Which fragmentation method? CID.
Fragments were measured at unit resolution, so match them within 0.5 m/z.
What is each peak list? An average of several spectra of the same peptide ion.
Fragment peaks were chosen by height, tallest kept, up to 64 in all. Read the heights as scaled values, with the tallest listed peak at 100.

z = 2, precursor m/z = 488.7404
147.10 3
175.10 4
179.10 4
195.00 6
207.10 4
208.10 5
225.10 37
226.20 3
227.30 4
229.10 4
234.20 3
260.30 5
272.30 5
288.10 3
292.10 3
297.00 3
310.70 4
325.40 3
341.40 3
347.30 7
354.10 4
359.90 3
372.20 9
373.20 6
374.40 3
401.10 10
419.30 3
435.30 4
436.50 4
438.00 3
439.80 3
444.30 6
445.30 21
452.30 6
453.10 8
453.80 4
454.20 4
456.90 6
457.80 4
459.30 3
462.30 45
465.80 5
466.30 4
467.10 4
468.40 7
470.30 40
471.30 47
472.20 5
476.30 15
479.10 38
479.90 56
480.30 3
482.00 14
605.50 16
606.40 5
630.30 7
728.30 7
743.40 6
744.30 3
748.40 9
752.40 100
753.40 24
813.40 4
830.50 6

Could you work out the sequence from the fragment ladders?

Neutral precursor mass: 975.466 Da, from m/z 488.7404 at charge 2+.

The y ladder begins at 19.018 (water plus a proton) and is read from the C-terminus:
y1 147.10: +128.08 = K/Q
y2 234.20: +87.10 = S
y3 347.30: +113.10 = L/I
y4 476.30: +129.00 = E
y5 605.50: +129.20 = E
y6 752.40: +146.90 = F
Delta mass, final y ion to intact peptide (MH+): 224.07 = a gap (could be H + S, in either order)

b ladder (N-terminus first), start = proton (1.007):
b2 225.10: +224.09 = a gap (could be H + S, in either order)
b3 372.20: +147.10 = F
b5 630.30: +258.10 = tentatively E + E
b6 743.40: +113.10 = L/I
b7 830.50: +87.10 = S
Remaining mass between the last b ion and MH+ - H2O: 127.96 = K/Q

Together the steps give {224.09}FEELS(K/Q), with each open stretch written as its mass. Any L could be I.

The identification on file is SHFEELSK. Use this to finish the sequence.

Gap 224.09 -> SH (224.091)
Peptide mass: 975.466 Da (calculated).

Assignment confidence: 0.99
Interpreted peaks: 752.40 -> y6, 479.90 -> parent-H2O++, 225.10 -> b2, 753.40 -> y6 isotope, 445.30 -> y7++, 605.50 -> y5, 476.30 -> y4, 372.20 -> b3, 347.30 -> y3, 630.30 -> b5, 743.40 -> b6, 830.50 -> b7, 606.40 -> y5 isotope, 207.10 -> b2-H2O, 354.10 -> b3-H2O, 459.30 -> y4-NH3, 744.30 -> b6 isotope, 234.20 -> y2, 147.10 -> y1